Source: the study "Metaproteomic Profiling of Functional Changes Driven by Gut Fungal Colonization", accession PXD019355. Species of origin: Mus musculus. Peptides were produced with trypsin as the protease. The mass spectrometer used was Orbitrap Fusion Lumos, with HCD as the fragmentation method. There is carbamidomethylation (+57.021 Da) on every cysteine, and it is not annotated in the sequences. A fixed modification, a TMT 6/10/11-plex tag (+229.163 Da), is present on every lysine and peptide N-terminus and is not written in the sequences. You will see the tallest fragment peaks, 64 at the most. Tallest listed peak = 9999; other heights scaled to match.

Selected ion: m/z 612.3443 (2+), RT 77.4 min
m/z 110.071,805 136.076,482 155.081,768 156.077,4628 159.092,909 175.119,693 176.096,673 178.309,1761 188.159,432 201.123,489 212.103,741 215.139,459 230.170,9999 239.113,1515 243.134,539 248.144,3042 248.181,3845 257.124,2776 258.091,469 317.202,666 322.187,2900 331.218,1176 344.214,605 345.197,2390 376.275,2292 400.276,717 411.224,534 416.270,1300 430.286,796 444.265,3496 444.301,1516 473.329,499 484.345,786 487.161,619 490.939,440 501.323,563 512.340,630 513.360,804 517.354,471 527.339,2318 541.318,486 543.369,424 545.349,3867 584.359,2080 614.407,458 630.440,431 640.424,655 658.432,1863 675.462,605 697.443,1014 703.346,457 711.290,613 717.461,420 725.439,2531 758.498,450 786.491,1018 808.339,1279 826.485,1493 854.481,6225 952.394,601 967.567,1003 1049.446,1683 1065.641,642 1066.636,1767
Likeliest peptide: DVPALEITH (very high, 99%)
Molecular formula: C52[13C]4H91N12[15N]O17 | Monoisotopic mass: 1222.6760 Da | Share of listed intensity explained: 44% | Bond coverage: 7 of 8 | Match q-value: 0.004 | Taxon: Mus musculus | Neutral mass: 1222.674 Da | Residues whose order the peaks leave open: A4-L5
What each peak is: 110.071 is H immonium, 156.077 is y1, 230.170 is intact tag, 239.113 is y2-H2O, 257.124 is y2, 317.202 is a1, 345.197 is b1, 411.224 is internal-PALE, 416.270 is a2, 444.265 is b2, 541.318 is b3, 697.443 is a5, 725.439 is b5, 826.485 is a6, 854.481 is b6, 967.567 is b7